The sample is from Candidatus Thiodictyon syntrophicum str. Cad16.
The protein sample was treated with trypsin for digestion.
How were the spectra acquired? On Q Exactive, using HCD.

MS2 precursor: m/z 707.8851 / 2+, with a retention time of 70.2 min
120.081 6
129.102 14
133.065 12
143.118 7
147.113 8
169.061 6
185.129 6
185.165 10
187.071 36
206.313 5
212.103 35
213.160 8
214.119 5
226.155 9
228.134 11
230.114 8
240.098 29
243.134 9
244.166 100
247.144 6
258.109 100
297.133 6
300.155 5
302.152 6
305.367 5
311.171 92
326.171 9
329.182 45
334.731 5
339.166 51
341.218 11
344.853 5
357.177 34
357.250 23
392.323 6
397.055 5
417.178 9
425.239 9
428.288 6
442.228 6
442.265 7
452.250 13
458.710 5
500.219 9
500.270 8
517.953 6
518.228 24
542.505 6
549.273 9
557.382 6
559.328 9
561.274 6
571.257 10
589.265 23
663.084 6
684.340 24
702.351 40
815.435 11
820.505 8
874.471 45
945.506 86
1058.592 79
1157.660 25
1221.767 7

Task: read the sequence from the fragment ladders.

Given a precursor m/z of 707.8851 and a charge of 2+, the neutral mass equals 1413.756 Da.

y ladder as read from the C-terminus, with water plus a proton (19.018) as the base:
y1 147.113: +128.095 = K
y2 244.166: +97.053 = P
y3 357.250: +113.084 = L/I
y4 428.288: +71.038 = A
y5 559.328: +131.040 = M
y(n) 874.471: +315.143 = a gap of unknown composition
y(n) 945.506: +71.035 = A
y(n) 1058.592: +113.086 = L/I
y(n) 1157.660: +99.068 = V
The whole peptide (MH+) lies 257.10 above the last y ion, matching tentatively A + W, or E + Q, order unknown

b series, read from the N-terminus, beginning at a proton (1.007):
b(n) 187.071: +186.064 = tentatively W, or A + D, or E + G, order unknown
b(n) 258.109: +71.038 = A
b(n) 357.177: +99.068 = V

Together the steps give <gap 186.064>AVLA<gap 315.143>MALPK, with each open stretch written as its mass. I and L are not distinguished.

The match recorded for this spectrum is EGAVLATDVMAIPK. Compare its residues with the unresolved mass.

- EG: calculated 186.064, observed 186.064
- TDV: calculated 315.143, observed 315.143
Its calculated mass is 1413.754 Da, and the precursor gives 1413.756.

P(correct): 99%
Labelled peaks:
* 147.11 = y1
* 244.17 = y2
* 357.25 = y3
* 428.29 = y4
* 559.33 = y5
* 874.47 = y8
* 945.51 = y9
* 1058.59 = y10
* 1157.66 = y11
* 187.07 = b2
* 258.11 = b3
* 357.18 = b4
* 129.10 = y1-H2O
* 226.16 = y2-H2O
* 169.06 = b2-H2O
* 240.10 = b3-H2O
* 339.17 = b4-H2O
* 452.25 = b5-H2O
* 230.11 = a3
* 329.18 = a4
* 185.13 = int. LA
* 185.17 = int. VL-CO
* 213.16 = int. VL
* 228.13 = int. GAV
* 302.15 = int. VMA
* 341.22 = int. GAVL
* 417.18 = int. DVMA